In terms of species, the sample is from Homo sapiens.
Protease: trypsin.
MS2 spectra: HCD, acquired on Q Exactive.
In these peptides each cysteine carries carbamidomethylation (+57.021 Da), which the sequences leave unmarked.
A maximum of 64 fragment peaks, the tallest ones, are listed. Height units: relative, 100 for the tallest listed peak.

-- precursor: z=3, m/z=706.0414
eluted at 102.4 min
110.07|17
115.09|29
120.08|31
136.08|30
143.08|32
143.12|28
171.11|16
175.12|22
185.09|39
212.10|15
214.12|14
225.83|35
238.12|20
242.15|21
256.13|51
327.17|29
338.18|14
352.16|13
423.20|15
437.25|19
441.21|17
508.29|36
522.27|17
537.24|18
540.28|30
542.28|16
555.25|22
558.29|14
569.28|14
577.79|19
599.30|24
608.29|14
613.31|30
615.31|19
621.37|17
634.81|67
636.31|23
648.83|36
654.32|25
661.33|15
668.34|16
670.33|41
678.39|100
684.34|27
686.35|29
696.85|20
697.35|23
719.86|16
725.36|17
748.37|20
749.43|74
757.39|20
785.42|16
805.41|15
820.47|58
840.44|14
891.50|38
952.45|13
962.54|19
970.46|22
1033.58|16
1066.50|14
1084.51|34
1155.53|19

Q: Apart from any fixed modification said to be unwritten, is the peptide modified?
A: None to report.

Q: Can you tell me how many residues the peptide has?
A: 25 residues long.

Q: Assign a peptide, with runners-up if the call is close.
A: GGPGTAVGATGSGIAAAAAGLAVYR [high, 99%]

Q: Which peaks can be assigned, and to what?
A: imm(Y) 136.08; y_1 175.12; b_3 212.10; int. AAA 214.12; int. PGT-H2O 238.12; int. GIA 242.15; int. PGT 256.13; int. PGTA 327.17; y_2 338.18; b_5-H2O 352.16; b_6-H2O 423.20; y_3 437.25; b_6 441.21; y_4 508.29; b_7-H2O 522.27; b_7 540.28; y_5 621.37; b_9 668.34; y_6 678.39; y_7 749.43; y_8 820.47; y_9 891.50; b_13-H2O 952.45; y_10 962.54; b_13 970.46; y_11 1033.58

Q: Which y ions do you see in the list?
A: y1, y2, y3, y4, y5, y6, y7, y8, y9, y10 and y11.